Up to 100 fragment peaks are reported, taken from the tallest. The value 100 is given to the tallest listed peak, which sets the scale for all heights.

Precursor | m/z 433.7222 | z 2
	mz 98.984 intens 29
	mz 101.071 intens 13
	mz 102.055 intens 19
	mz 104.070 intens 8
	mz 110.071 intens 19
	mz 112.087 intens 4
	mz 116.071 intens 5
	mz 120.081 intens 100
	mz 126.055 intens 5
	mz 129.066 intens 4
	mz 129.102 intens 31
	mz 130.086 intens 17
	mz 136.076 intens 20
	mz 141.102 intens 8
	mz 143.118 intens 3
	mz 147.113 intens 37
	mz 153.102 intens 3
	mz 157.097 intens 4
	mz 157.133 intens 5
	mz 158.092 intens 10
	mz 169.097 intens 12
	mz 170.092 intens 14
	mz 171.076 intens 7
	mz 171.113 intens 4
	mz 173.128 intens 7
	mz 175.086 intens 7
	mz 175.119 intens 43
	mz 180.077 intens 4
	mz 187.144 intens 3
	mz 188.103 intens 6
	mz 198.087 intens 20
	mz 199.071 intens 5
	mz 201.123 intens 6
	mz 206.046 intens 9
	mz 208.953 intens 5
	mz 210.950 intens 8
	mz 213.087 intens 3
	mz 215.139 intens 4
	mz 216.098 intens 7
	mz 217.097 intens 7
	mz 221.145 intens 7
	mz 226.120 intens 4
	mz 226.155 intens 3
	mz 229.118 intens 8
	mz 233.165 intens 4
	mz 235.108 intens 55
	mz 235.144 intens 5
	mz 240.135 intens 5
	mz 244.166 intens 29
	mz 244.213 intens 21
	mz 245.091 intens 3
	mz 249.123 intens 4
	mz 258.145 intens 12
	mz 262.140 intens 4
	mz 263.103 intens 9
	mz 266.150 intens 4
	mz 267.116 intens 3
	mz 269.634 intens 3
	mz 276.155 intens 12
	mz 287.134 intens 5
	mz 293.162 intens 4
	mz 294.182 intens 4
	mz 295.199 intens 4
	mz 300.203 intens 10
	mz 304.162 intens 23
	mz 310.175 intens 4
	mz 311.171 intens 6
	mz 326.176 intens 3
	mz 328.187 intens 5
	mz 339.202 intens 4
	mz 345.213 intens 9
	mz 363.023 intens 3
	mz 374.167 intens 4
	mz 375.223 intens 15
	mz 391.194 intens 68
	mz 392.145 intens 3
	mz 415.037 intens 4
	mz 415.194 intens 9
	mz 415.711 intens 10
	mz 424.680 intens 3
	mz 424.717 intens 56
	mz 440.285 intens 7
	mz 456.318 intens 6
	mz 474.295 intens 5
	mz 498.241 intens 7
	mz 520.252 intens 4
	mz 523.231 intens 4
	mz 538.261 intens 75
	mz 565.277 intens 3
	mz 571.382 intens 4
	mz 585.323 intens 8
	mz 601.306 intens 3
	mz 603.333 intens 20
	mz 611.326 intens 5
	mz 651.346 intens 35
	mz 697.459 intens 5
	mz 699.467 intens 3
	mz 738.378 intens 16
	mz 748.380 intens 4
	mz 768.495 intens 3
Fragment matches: 175.119: y1 +R | 304.162: y2 +E | 391.194: y3 +S | 538.261: y4 +F | 269.634: y4(2+) | 651.346: y5 +L | 326.176: y5(2+) | 738.378: y6 +S | 216.098: b2 +QS | 158.092: y1-NH3 | 287.134: y2-NH3 | 374.167: y3-NH3 | 520.252: y4-H2O | 198.087: b2-H2O | 199.071: b2-NH3 | 311.171: b3-H2O | 101.071: a1 | 188.103: a2 | 424.717: precursor-H2O(2+) | 173.128: int SL-CO | 201.123: int SL | 217.097: int FS-H2O | 235.108: int FS | 102.055: E immonium | 112.087: R-NH3 immonium | 120.081: F immonium
Ranked matches:
1) QSLFSER (99%)
Mods: none; Molecular formula: C37H59N11O13; Calculated monoisotopic mass: 865.4294 Da; Precursor error: +0.5 ppm; Explained intensity: 50%; Bond coverage: 6 of 6; From protein: Ras guanine nucleotide exchange factor, putative (EHI_070760, C4M5T3); Species: Entamoeba histolytica; Residues the ladder does not order: none

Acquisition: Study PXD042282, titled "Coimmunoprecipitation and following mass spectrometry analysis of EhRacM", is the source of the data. Sample source (organism): Entamoeba histolytica HM-1:IMSS. Sample conditions: strain: HM-1:IMSS; material: trophozoites; genotype: HA-EhRacM overexpression; treatment: DSP crosslinking; medium: BIS medium; extract: anti-HA co-immunoprecipitation eluate. Digest: trypsin. Spectrometer: Orbitrap Fusion Lumos.